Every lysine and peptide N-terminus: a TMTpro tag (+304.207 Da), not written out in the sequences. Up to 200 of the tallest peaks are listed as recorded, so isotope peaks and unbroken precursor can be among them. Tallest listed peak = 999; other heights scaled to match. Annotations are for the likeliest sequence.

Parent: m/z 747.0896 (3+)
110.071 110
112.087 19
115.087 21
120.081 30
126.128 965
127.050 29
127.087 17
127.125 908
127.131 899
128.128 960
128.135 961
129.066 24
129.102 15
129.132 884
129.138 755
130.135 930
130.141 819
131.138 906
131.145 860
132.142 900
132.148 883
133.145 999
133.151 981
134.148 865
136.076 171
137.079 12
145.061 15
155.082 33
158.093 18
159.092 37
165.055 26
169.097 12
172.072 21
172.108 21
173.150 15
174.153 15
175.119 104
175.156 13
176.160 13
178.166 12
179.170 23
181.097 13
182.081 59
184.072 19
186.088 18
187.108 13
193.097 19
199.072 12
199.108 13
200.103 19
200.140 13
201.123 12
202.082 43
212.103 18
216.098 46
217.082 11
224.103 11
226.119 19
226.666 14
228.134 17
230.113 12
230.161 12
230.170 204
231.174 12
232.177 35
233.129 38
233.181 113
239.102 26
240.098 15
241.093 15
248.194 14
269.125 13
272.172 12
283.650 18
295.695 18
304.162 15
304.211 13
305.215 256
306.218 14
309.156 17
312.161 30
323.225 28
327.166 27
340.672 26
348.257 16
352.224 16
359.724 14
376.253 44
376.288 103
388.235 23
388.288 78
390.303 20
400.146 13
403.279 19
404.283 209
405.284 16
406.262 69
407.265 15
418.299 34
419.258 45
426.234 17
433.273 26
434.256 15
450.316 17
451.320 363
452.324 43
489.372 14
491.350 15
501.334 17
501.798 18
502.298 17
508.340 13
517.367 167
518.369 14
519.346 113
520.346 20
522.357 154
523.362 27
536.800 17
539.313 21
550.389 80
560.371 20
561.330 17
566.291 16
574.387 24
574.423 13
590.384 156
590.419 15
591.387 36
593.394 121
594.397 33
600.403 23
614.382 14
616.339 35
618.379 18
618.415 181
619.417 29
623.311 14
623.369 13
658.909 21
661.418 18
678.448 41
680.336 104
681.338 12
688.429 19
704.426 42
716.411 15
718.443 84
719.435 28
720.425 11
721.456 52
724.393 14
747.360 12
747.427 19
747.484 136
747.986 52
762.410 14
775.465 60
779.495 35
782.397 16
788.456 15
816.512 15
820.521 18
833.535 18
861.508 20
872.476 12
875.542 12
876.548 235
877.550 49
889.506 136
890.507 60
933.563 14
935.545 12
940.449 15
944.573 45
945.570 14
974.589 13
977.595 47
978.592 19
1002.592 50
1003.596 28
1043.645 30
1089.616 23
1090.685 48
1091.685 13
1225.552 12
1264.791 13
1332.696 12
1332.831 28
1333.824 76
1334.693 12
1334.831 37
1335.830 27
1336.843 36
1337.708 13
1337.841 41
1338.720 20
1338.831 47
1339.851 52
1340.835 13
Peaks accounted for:
y1	451.32
y2	522.36
y3	593.39
y4	721.46
y5	820.52
y6	935.55
b1	406.26
b2	519.35
b3	590.38
b4	718.44
b5	775.47
b6	889.51
b7	1002.59
b8	1089.62
y4-NH3	704.43
y11-NH3++	724.39
b2-H2O	501.33
b6-NH3	872.48
a2	491.35
a6	861.51
a7	974.59
tag ion	305.22
tag reporter	126.13
tag reporter	127.13
tag reporter	127.13
tag reporter	128.13
tag reporter	128.14
tag reporter	129.13
tag reporter	129.14
tag reporter	130.14
tag reporter	130.14
tag reporter	131.14
tag reporter	131.15
tag reporter	132.14
tag reporter	132.15
tag reporter	133.15
tag reporter	133.15
tag reporter	134.15
tag ion 13C	306.22
b1 13C	407.27
y1 13C	452.32
b2 13C	520.35
y2 13C	523.36
b3 13C	591.39
y3 13C	594.40
b6 13C	890.51
b7 13C	1003.60
Sequence: TIAQGNLSNTDVQAAK
Confidence: 99%
Runners-up: -
Modifications: only the fixed ones; Formula: C83[13C]14H165N23[15N]4O32; Cleavages seen: 14 of 15; Protein match: Cytochrome b-c1 complex subunit 2, mitochondrial (UQCRC2, P22695); Protein positions: 360-375; Species: Homo sapiens; Observed mass: 2238.247 Da; Order not fixed by the main ion series: N9-T10

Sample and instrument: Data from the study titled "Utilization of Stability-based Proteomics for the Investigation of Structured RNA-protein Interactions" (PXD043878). Taxon: Homo sapiens. Conditions of this sample: strain: LNCaP; material: nuclear lysate. Proteins were cut into peptides with trypsin. Fragmentation was carried out by HCD, with Orbitrap Exploris 480 as the instrument.